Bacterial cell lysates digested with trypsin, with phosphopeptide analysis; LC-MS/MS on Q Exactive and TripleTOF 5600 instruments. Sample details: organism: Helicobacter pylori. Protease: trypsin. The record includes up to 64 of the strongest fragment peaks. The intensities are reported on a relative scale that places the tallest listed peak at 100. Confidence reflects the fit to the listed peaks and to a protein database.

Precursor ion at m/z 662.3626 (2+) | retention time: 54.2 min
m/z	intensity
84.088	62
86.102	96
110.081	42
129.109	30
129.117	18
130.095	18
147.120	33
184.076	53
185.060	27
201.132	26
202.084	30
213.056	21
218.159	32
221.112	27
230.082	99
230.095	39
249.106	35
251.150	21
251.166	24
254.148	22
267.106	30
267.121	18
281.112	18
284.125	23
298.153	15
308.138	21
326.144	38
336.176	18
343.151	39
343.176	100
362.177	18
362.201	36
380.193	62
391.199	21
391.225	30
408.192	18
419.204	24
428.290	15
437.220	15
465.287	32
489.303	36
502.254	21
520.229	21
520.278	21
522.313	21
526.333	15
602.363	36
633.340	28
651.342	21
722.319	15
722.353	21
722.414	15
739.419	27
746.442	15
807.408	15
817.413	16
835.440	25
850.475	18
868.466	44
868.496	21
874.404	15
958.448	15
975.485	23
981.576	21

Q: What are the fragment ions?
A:
218.159 → y(2) +AK
489.303 → y(5) +GTI
868.496 → y(8) +EHL
981.576 → y(9) +I
230.082 → b(2) +ND
343.151 → b(3) +L
722.353 → b(6) +IEH
835.440 → b(7) +L
201.132 → y(2)-NH3
722.414 → y(7)-NH3
850.475 → y(8)-H2O
213.056 → b(2)-NH3
326.144 → b(3)-NH3
817.413 → b(7)-H2O
975.485 → b(9)-H2O
202.084 → a(2)
380.193 → int IEH
437.220 → int EHLG

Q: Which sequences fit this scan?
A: NDLIEHLGTIAK
Estimated confidence: confident

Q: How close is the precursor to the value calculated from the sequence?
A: The theoretical value, m/z 662.3670, yields a relative error of -6.6 ppm.

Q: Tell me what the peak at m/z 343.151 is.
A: The peak at m/z 343.151 belongs to b(3), i.e. the first 3 residues (NDL), charge 1+.

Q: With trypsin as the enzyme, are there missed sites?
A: The peptide contains none.

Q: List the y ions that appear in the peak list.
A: y2, y5, y8 and y9.